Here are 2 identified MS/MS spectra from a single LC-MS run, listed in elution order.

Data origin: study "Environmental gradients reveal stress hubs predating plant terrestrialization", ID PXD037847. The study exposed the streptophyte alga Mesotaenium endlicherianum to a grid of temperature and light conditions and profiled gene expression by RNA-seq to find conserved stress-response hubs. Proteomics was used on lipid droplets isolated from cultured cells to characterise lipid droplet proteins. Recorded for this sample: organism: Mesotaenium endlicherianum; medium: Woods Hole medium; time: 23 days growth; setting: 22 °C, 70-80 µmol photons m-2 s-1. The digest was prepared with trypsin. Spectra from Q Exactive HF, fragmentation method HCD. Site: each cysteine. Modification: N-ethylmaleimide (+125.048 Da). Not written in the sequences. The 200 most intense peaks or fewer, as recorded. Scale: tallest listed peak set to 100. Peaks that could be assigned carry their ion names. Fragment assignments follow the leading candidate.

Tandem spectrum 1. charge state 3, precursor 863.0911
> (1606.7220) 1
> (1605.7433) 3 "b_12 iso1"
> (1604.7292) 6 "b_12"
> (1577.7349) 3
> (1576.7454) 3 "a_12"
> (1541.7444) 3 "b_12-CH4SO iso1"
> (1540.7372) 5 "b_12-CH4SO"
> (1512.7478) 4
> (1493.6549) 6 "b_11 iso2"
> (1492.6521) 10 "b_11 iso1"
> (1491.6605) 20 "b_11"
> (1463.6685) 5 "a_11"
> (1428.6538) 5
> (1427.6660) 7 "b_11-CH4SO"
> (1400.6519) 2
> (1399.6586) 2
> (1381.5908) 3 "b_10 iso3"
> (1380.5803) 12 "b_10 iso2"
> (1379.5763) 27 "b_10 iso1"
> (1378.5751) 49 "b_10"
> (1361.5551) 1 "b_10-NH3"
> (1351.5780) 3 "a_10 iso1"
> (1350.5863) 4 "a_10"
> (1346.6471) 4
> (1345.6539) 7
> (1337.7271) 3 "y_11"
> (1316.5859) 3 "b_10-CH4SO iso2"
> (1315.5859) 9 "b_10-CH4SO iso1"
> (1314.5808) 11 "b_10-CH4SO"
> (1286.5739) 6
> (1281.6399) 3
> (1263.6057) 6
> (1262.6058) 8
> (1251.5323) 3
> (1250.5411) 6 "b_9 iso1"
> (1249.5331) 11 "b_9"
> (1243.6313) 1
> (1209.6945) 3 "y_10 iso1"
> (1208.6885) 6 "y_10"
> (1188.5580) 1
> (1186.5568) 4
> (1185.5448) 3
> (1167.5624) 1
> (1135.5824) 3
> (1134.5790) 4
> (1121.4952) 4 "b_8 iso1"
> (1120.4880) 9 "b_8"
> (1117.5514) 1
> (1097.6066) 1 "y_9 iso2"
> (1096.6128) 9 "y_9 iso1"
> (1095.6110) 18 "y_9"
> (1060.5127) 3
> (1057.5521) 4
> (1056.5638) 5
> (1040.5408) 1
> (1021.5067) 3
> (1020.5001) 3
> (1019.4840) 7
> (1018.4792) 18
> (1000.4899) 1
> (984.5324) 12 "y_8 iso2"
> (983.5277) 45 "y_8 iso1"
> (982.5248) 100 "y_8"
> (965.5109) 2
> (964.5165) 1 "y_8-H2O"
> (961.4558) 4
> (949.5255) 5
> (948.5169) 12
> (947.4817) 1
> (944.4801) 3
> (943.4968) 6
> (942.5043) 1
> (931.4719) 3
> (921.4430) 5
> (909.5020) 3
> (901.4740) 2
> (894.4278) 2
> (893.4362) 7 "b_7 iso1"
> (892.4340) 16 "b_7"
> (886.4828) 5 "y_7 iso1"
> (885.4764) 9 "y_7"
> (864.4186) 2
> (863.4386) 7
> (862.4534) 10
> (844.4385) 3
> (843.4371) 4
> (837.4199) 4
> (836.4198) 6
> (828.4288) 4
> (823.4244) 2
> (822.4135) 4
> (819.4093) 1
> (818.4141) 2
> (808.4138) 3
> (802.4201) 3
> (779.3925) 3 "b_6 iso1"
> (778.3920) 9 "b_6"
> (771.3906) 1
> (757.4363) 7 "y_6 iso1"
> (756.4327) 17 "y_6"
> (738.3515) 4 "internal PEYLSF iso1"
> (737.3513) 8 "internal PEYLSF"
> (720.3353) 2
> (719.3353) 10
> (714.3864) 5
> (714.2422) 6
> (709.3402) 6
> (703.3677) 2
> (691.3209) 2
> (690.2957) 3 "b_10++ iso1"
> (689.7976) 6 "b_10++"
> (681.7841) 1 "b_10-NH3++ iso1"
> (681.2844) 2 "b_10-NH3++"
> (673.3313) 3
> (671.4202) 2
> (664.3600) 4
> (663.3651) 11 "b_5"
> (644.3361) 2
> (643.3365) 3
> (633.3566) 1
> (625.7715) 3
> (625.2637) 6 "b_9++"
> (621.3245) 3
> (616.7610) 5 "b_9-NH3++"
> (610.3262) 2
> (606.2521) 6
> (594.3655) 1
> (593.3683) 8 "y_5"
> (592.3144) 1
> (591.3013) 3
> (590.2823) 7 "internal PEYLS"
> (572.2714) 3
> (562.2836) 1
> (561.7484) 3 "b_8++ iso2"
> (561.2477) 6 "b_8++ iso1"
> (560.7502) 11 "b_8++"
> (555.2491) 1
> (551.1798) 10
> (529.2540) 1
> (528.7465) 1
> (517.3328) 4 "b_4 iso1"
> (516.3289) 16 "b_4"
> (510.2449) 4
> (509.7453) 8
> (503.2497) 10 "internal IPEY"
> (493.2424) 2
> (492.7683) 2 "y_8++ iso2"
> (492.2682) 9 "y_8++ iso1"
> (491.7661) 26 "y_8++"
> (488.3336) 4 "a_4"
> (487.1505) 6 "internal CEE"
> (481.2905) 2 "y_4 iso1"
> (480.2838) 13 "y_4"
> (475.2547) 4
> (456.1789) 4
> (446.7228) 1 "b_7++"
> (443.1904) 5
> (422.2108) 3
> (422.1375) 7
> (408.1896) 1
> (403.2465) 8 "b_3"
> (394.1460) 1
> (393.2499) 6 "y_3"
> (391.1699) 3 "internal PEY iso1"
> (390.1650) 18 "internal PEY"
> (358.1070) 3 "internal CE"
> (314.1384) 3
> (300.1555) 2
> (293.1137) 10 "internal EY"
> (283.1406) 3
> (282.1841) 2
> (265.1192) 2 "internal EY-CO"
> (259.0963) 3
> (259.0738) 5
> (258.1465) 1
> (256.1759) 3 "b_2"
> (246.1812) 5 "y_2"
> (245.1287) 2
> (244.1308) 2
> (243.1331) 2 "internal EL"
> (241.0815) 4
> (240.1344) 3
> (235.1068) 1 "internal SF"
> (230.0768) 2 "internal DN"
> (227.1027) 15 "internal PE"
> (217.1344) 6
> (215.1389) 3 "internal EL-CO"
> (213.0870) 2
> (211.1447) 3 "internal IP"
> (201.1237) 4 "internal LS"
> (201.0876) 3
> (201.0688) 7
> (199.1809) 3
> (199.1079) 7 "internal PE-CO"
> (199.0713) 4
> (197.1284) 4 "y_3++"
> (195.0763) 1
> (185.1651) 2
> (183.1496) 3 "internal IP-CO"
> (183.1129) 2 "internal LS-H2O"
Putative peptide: RVFIM(ox)DNCEELIPEYLSFVK at M+1, probability 99%
Share of listed intensity explained: 66% | Cleavages seen: 17 of 19 | Order taken from the database: R1-V2, V19-K20

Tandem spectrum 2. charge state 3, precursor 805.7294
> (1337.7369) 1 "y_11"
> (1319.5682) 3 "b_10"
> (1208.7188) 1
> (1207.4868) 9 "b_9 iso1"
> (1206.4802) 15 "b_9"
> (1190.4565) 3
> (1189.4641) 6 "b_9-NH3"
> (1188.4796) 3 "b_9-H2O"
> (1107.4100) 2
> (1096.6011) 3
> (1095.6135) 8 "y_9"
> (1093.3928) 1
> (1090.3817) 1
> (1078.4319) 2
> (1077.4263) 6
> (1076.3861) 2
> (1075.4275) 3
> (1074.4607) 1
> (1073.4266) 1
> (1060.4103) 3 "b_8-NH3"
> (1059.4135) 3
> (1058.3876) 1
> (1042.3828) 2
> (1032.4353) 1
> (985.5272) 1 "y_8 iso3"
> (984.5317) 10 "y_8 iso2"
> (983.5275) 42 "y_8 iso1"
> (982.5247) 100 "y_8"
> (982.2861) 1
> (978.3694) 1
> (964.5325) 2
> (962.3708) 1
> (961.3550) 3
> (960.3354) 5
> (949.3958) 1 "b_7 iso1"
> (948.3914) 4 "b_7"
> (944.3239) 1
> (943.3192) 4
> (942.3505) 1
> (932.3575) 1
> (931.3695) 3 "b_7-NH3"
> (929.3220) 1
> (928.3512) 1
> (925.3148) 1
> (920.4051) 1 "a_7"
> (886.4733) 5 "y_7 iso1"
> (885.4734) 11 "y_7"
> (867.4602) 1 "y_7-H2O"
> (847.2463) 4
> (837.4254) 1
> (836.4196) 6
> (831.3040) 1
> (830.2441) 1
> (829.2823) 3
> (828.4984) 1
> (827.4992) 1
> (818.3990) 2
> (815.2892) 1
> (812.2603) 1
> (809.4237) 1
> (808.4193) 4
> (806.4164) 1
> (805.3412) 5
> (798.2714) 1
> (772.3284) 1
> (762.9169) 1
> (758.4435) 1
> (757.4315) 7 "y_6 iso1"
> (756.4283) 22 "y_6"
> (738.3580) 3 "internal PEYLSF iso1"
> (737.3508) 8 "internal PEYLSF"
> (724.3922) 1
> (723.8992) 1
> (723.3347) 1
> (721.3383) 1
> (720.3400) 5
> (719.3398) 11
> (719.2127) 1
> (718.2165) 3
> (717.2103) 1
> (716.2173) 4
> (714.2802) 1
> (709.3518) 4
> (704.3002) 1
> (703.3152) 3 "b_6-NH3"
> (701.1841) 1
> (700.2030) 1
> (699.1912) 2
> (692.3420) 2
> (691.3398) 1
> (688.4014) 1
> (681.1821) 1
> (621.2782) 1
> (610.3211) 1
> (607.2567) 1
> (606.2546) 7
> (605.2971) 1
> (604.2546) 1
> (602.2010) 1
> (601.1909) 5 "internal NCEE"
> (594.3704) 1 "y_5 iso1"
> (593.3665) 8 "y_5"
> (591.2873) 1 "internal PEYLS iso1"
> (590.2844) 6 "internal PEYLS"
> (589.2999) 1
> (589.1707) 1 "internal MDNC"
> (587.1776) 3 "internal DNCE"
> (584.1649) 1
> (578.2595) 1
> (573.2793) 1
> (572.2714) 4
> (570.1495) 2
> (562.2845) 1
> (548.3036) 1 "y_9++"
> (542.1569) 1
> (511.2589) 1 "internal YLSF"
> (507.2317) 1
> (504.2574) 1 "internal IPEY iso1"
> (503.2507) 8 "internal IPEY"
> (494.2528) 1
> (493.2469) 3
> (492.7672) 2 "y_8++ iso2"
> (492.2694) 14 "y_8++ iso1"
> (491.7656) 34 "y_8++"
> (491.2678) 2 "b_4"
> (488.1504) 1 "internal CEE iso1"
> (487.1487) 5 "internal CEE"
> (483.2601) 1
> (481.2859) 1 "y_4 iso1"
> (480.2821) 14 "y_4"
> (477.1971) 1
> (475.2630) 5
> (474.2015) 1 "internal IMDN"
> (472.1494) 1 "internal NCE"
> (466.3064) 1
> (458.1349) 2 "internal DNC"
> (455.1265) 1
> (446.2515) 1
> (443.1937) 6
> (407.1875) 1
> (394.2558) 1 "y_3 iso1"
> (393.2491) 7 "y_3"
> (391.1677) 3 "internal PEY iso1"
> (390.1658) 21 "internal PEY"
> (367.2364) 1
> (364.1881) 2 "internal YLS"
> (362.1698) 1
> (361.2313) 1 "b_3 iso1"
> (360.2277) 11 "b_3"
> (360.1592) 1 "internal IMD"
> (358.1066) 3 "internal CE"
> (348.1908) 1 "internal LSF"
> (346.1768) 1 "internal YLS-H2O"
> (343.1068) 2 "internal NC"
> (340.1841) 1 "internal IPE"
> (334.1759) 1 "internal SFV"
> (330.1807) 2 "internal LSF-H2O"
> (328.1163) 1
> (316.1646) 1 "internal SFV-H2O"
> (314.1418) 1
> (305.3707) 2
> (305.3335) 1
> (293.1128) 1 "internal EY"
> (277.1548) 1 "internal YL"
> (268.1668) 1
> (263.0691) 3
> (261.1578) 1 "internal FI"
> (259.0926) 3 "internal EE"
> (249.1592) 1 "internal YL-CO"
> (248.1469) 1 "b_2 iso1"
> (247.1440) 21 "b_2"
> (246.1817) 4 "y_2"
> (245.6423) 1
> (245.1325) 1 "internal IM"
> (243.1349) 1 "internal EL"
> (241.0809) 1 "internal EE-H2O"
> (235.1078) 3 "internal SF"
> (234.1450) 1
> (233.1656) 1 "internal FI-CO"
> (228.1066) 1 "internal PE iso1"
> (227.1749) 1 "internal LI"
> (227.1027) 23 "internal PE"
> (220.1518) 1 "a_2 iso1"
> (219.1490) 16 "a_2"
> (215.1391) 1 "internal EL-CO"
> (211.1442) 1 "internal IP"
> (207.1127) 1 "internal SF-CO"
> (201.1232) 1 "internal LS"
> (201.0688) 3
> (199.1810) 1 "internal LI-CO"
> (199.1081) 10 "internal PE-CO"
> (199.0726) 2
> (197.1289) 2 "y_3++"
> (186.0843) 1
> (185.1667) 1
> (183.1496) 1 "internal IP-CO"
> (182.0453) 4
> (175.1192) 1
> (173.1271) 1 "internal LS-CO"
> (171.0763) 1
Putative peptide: VFIMDNCEELIPEYLSFVK at M+1, probability 99%
Share of listed intensity explained: 73% | Cleavages seen: 14 of 18 | Order taken from the database: V1-F2, D5-C7, V18-K19